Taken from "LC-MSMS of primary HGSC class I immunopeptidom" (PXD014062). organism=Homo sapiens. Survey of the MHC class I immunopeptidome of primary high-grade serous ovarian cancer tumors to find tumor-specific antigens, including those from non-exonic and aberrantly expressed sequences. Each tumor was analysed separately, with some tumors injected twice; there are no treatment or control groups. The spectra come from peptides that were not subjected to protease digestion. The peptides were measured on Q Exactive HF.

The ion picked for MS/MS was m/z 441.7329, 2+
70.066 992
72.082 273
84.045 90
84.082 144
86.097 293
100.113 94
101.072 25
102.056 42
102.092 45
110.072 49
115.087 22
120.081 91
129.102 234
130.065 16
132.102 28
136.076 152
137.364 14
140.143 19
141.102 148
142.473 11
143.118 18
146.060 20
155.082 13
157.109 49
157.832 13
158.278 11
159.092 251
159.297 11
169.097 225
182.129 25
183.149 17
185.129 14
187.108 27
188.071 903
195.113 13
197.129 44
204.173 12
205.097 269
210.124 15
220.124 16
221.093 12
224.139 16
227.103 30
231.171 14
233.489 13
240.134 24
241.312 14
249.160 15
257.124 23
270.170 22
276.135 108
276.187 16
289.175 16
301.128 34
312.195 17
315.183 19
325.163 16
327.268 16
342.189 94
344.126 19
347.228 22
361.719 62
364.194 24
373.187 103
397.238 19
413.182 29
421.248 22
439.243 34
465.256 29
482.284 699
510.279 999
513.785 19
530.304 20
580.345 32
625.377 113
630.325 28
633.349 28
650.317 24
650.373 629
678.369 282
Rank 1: RGAGPAPAW [0.99]
Precursor error: +0.5 ppm; Matched intensity: 53%; Cleavages seen: 5 of 8; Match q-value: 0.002; Protein: Proteasome subunit beta type-6 (PSMB6, P28072); Residues: 9-17; Neutral mass: 881.451 Da
Matched peaks: 205.097 y1, 276.135 y2, 373.187 y3, 342.189 b4, 439.243 b5, 220.124 b5²⁺, 510.279 b6, 678.369 b8, 325.163 b4-NH3, 482.284 a6, 650.373 a8, 240.134 int. APA, 70.066 imm. P, 159.092 imm. W